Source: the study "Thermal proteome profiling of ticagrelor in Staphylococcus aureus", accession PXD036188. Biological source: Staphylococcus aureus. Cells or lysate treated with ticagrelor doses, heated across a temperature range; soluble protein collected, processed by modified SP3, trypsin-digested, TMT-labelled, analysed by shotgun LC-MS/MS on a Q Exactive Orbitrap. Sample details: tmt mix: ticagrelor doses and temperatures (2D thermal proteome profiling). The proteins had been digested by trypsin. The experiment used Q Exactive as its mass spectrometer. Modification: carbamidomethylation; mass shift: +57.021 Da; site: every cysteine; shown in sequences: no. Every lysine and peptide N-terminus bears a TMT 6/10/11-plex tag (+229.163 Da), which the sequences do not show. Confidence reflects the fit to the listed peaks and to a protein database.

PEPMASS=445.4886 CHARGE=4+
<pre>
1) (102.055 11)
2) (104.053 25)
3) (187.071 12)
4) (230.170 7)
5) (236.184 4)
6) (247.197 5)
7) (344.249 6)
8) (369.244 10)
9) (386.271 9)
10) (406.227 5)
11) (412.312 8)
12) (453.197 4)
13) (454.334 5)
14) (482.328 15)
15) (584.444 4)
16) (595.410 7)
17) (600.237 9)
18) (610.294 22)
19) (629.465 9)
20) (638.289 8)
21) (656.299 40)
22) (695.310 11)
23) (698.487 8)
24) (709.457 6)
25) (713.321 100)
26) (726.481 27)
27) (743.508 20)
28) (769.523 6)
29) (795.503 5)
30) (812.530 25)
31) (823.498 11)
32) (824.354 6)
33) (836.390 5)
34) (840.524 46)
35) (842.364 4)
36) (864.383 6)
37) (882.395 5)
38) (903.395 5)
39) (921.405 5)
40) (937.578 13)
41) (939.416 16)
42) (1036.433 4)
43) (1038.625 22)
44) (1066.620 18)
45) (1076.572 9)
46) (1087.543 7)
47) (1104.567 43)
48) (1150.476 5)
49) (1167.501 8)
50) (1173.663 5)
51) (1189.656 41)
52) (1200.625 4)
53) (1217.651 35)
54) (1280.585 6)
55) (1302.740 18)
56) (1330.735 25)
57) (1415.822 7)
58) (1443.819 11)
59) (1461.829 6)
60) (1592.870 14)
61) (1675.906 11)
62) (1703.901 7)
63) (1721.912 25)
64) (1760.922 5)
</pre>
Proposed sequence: RLLNNPELLLMEG with a calcium ion in place of two protons (+37.947 Da) (unlocalised)
Estimated probability: 90%
Precursor neutral mass: 1777.925 Da
Peak annotations:
102.06	imm. E
104.05	imm. M
187.07	y2-H2O
230.17	cleaved tag
386.27	b1
482.33	b2-NH3
584.44	a3
595.41	b3-NH3
698.49	a4
709.46	b4-NH3
726.48	b4
812.53	a5
823.50	b5-NH3
824.35	y7-H2O
840.52	b5
842.36	y7
921.41	y8-H2O
937.58	b6
939.42	y8
1036.43	y9-NH3
1076.57	a7
1087.54	b7-NH3
1104.57	b7
1150.48	y10-NH3
1167.50	y10
1189.66	a8
1200.63	b8-NH3
1217.65	b8
1280.59	y11
1302.74	a9
1330.74	b9
1415.82	a10
1443.82	b10
1675.91	a12
1703.90	b12